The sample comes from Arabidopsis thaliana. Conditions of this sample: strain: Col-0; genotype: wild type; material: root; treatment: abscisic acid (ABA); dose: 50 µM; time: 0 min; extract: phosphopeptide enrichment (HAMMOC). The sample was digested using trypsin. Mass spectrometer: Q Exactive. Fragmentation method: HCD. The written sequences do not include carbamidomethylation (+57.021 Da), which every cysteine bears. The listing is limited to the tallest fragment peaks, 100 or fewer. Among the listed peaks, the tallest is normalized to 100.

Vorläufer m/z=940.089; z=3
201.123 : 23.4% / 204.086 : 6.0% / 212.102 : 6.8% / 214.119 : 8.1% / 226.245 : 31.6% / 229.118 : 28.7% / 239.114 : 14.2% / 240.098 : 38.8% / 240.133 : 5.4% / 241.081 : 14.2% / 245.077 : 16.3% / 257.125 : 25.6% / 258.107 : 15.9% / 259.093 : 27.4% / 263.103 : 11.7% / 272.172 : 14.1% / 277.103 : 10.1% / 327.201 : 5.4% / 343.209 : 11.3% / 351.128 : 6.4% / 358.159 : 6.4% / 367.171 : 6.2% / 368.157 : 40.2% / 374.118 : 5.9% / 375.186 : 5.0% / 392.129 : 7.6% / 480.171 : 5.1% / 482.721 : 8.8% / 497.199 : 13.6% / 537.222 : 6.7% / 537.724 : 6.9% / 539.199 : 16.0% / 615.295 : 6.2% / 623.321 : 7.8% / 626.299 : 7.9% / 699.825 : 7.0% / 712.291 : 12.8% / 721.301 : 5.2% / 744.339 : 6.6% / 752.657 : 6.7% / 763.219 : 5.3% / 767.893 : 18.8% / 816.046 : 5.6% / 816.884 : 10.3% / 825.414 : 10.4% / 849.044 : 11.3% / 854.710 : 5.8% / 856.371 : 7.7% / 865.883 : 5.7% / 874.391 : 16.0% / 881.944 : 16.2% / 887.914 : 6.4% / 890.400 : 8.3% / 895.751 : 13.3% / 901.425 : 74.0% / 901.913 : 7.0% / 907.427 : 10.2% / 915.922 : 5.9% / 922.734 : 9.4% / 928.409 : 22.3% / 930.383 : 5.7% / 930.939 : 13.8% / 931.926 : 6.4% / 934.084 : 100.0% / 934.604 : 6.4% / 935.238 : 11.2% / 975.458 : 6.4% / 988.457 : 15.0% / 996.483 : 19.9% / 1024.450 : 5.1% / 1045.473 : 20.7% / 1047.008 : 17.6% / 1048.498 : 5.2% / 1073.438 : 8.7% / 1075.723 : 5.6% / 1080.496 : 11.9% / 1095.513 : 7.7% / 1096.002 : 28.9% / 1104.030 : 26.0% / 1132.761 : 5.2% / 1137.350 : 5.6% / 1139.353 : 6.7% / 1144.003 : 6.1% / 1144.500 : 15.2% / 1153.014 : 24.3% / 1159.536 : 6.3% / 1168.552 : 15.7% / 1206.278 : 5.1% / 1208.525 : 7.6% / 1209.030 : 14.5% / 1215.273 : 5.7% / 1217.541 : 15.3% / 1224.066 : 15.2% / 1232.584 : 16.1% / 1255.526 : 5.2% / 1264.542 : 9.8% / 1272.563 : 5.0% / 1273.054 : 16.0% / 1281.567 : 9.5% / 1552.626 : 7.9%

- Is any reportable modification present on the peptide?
  Yes, it has phosphorylation on S21.

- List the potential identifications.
  QQQENTNDLDSFFSSISRPNS[Phospho]APR
Estimated confidence: probable, 95%

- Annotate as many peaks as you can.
  201.123 → int(SI)
212.102 → int(PN)
229.118 → int(DL)
239.114 → b2-H2O
240.098 → b2-NH3
257.125 → b2
258.107 → int(QE)
272.172 → y2
343.209 → y3
367.171 → b3-H2O
368.157 → b3-NH3
375.186 → int(SSIS)
482.721 → y8^2
497.199 → b4-NH3
623.321 → y6-H3PO4
626.299 → y11^2
699.825 → y12^2
712.291 → b6-NH3
721.301 → y6
767.893 → y14-H3PO4^2
816.884 → y14^2
825.414 → y15-H3PO4^2
854.710 → y22^3
865.883 → y15-NH3^2
874.391 → y15^2
881.944 → y16-H3PO4^2
907.427 → p-H3PO4^3
930.939 → y16^2
934.084 → p-H2O^3
988.457 → y17^2
996.483 → y18-H3PO4^2
1045.473 → y18^2
1047.008 → y19-H3PO4^2
1096.002 → y19^2
1104.030 → y20-H3PO4^2
1144.003 → y20-H2O^2
1144.500 → y20-NH3^2
1153.014 → y20^2
1168.552 → y21-H3PO4^2
1208.525 → y21-H2O^2
1209.030 → y21-NH3^2
1217.541 → y21^2
1232.584 → y22-H3PO4^2
1255.526 → b11-H2O
1272.563 → y22-H2O^2
1273.054 → y22-NH3^2
1281.567 → y22^2